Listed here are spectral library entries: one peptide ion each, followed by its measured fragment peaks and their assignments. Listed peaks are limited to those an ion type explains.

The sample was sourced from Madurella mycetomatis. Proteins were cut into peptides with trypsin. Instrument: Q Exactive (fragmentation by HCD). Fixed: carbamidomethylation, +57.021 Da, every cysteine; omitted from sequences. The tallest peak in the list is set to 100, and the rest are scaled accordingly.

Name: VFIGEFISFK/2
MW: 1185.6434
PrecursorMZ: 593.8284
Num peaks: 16
147.112 18 y1
219.149 100 a2
247.144 38 b2
294.181 18 y2
300.156 19 internal IGE
318.181 8 internal FIG
330.182 9 internal FIS-H2O
334.138 41 internal GEF
348.192 13 internal FIS
381.213 63 y3
447.223 27 internal FIGE
494.296 11 y4
641.365 22 y5
770.414 12 y6
827.426 36 y7
940.513 31 y8
Confidence: 0.99

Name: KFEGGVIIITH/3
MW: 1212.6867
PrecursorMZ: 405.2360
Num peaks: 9
156.077 100 y1
239.114 39 y2-H2O
257.124 66 y2
343.161 9 internal EGGV
370.208 27 y3
483.294 11 y4
519.256 20 b5
590.330 20 a6
618.324 23 b6
Confidence: 0.99

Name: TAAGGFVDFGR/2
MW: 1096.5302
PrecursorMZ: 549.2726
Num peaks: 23
143.082 5 internal AA
145.097 94 a2
155.081 5 b2-H2O
158.092 11 y1-NH3
173.092 78 b2
175.119 26 y1
177.102 9 internal GF-CO
186.087 7 internal AGG
205.098 6 internal GF
215.114 10 y2-NH3
226.118 9 b3-H2O
232.140 11 y2
244.129 10 b3
262.118 7 internal GGF
362.178 11 y3-NH3
379.208 100 y3
477.207 6 y4-NH3
494.236 32 y4
593.306 31 y5
740.374 15 y6
797.400 18 y7
854.416 64 y8
925.452 66 y9
Confidence: 0.99

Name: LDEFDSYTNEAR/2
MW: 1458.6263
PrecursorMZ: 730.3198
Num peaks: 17
158.092 14 y1-NH3
175.119 52 y1
201.123 57 a2
229.118 100 b2
246.156 59 y2
315.129 9 internal NEA
358.162 27 b3
392.147 11 internal DEF
472.218 10 y4-NH3
489.242 25 y4
590.292 44 y5
753.353 17 y6
823.355 9 y7-NH3
840.387 74 y7
938.398 17 y8-NH3
955.405 43 y8
1102.478 19 y9
Confidence: 0.99

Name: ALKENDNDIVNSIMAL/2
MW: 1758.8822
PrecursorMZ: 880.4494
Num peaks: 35
157.133 16 a2
173.128 16 internal SI-CO
175.090 43 internal MA-CO
184.072 26 internal NS-H2O
186.125 8 internal VN-CO
201.123 20 internal SI
202.082 34 internal NS
203.085 40 internal MA
203.139 44 y2
214.119 23 internal VN
230.077 8 internal ND
283.140 33 internal VNS-H2O
297.155 12 internal NSI-H2O
301.150 15 internal VNS
315.165 23 internal NSI
334.179 10 y3
343.160 10 internal NDI
371.227 8 internal LKE
442.265 18 b4
450.703 19 b8²⁺
459.145 11 internal NDND
498.729 8 b9-NH3²⁺
648.328 8 y6
648.809 18 b12-NH3²⁺
671.330 10 b6
785.381 13 b7
882.402 14 b8-H2O
883.374 23 b8-NH3
900.406 100 b8
996.461 29 b9-NH3
1013.486 85 b9
1084.561 14 a10
1112.554 38 b10
1295.628 23 b12-H2O
1313.628 17 b12
Confidence: 0.99